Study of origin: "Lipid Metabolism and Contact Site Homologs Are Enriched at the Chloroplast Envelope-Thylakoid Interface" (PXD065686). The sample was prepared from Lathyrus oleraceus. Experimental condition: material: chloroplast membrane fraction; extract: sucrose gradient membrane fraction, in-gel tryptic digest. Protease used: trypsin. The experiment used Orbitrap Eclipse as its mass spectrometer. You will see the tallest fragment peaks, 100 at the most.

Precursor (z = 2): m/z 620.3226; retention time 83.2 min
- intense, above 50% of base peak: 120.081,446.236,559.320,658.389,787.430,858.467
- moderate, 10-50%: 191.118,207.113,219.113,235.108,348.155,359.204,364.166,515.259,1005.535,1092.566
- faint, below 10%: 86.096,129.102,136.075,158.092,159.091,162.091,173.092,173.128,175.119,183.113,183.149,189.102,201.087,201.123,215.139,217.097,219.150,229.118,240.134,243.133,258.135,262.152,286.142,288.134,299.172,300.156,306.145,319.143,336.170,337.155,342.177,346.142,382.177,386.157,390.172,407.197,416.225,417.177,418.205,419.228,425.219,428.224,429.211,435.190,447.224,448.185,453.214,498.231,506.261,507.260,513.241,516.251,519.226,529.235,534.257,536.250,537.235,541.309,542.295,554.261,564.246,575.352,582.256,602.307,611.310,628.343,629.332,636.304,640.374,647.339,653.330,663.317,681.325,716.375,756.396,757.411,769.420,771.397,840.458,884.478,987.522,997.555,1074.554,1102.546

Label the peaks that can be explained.
175.119  y1
262.152  y2
359.204  y3
446.236  y4
559.320  y5
658.389  y6
787.430  y7
858.467  y8
1005.535  y9
1092.566  y10
235.108  b2
382.177  b3
453.214  b4
582.256  b5
681.325  b6
158.092  y1-NH3
342.177  y3-NH3
428.224  y4-H2O
429.211  y4-NH3
541.309  y5-H2O
542.295  y5-NH3
640.374  y6-H2O
769.420  y7-H2O
840.458  y8-H2O
987.522  y9-H2O
1074.554  y10-H2O
217.097  b2-H2O
364.166  b3-H2O
564.246  b5-H2O
663.317  b6-H2O
207.113  a2
425.219  a4
554.261  a5
653.330  a6
173.092  int(AE-CO)
173.128  int(LS-CO)
183.113  int(LS-H2O)
191.118  int(FA-CO)
201.087  int(AE)
201.123  int(LS)
219.113  int(FA)
229.118  int(EV)
288.134  int(SFA-H2O)
300.156  int(AEV)
306.145  int(SFA)
348.155  int(FAE)
435.190  int(SFAE)
447.224  int(FAEV)
86.096  imm L/I
120.081  imm F

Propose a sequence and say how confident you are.
FSFAEVLSPSR (99%)

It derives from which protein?
Rhodanese domain-containing protein (KIW84_041506, A0A9D5ARN7, Pisum sativum), residues 354 to 364.

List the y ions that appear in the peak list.
y1, y2, y3, y4, y5, y6, y7, y8, y9 and y10.

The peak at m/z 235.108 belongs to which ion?
m/z 235.108, ion b2, the first 2 residues (FS), charge 1+.